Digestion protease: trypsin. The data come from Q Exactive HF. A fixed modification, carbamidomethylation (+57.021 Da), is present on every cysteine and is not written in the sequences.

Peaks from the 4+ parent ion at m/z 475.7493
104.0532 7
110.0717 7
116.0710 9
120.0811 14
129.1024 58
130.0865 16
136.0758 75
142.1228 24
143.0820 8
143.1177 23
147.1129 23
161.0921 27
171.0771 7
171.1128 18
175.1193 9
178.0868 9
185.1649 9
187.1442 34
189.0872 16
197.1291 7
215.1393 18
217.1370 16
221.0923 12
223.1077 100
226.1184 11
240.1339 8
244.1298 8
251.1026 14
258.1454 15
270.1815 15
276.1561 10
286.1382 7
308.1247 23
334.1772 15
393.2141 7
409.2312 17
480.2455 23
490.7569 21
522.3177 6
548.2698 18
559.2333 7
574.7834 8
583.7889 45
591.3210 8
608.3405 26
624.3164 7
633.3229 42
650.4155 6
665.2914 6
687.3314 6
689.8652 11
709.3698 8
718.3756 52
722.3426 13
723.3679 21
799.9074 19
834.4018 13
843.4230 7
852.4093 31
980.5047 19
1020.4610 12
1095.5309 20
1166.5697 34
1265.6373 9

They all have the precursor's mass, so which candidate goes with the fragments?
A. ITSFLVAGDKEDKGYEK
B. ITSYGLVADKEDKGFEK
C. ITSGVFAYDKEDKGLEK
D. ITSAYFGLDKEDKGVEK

Option B. Match counts for b and y ions: 5 for A, 19 for B, 5 for C and 5 for D.

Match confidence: 0.99
Annotated peaks:
- y1, 147.1129
- y2, 276.1561
- y4, 480.2455
- y5, 608.3405
- y6, 723.3679
- y7, 852.4093
- y8, 980.5047
- y8^2+, 490.7569
- y9, 1095.5309
- y9^2+, 548.2698
- y10, 1166.5697
- y10^2+, 583.7889
- y11, 1265.6373
- y11^2+, 633.3229
- y12^2+, 689.8652
- y13^2+, 718.3756
- y14^2+, 799.9074
- y15^2+, 843.4230
- b2, 215.1393
- y1-H2O, 129.1024
- y1-NH3, 130.0865
- y2-H2O, 258.1454
- y7-H2O, 834.4018
- y10-H2O^2+, 574.7834
- y11-H2O^2+, 624.3164
- y13-H2O^2+, 709.3698
- b2-H2O, 197.1291
- a2, 187.1442
- internal GL-CO, 143.1177
- internal TS-CO, 161.0921
- internal TS-H2O, 171.0771
- internal GL, 171.1128
- internal TS, 189.0872
- internal YG, 221.0923
- internal SY-CO, 223.1077
- internal DK, 244.1298
- internal SY, 251.1026
- internal GLV, 270.1815
- internal VAD, 286.1382
- internal SYG, 308.1247
- internal YGL, 334.1772
- Imm-F, 120.0811
- Imm-Y, 136.0758